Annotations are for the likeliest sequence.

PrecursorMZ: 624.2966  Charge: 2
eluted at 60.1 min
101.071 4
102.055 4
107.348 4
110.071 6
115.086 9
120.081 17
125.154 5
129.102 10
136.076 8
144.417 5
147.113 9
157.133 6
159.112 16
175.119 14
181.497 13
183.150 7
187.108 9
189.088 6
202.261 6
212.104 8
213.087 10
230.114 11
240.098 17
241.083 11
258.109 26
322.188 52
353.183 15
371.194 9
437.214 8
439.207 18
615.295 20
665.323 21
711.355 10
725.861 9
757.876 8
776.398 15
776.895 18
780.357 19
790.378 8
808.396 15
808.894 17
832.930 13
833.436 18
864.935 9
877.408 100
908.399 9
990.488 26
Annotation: 101.071: a1 | 102.055: E immonium | 120.081: F immonium | 175.119: y1 | 213.087: PD internal | 230.114: a2 | 240.098: b2-H2O | 241.083: b2-NH3 | 258.109: b2 | 322.188: y2 | 353.183: b3-H2O | 371.194: b3 | 437.214: y3 | 439.207: y7++ | 615.295: parent-H2O++ | 665.323: y5 | 780.357: y6 | 877.408: y7 | 908.399: b8-H2O | 990.488: y8
Hits:
- QELPDEVDFR [secure, 99%]
Calculated mass: 1246.5830 Da | Backbone bonds with an ion: 7 of 9 | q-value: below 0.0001 | Organism: Toxoplasma gondii | Order not fixed by the main ion series: Q1-E2, E6-V7

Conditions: The analysed material came from Toxoplasma gondii ME49. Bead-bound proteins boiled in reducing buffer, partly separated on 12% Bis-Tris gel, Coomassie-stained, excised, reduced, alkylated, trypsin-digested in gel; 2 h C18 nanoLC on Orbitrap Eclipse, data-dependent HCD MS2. Conditions of this sample: strain: ME49; extract: in-gel tryptic digest. Proteolytic enzyme: trypsin. Run on Orbitrap Eclipse.